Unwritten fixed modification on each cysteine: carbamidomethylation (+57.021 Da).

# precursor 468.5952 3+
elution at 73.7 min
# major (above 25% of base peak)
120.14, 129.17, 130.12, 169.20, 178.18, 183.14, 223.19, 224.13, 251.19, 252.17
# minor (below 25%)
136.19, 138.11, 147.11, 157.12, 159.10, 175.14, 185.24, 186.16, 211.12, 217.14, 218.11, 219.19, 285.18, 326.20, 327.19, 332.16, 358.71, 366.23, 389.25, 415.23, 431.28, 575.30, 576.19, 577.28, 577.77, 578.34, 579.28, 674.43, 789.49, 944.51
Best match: HLPIDLHFVNAK
Estimated confidence: near certain
Chemical formula: C66H102N18O16
Calculated mass: 1402.7721 Da
Backbone bonds with an ion: 7 of 11
Taxon: Prymnesium parvum
Order not fixed by the main ion series: H1-L2, P3-D5, L6-H7
Explained peaks: y1 = 147.11; y2 = 218.11; y3 = 332.16; y4 = 431.28; y5 = 578.34; y7++ = 415.23; y10++ = 577.77; b2 = 251.19; y1-H2O = 129.17; a2 = 223.19; immonium F = 120.14; y5 isotope = 579.28

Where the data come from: Species: Prymnesium parvum. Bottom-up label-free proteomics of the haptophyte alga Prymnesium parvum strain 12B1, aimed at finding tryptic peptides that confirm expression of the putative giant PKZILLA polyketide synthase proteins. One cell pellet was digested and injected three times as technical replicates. Recorded for this sample: strain: 12B1; material: lyophilized cell pellet; extract: tryptic peptides (urea/SDS lysate). The protein sample was treated with trypsin for digestion. For these measurements the instrument was Orbitrap Fusion and fragmentation was done by HCD. Fragment masses are of low resolution, good to about 0.5 m/z.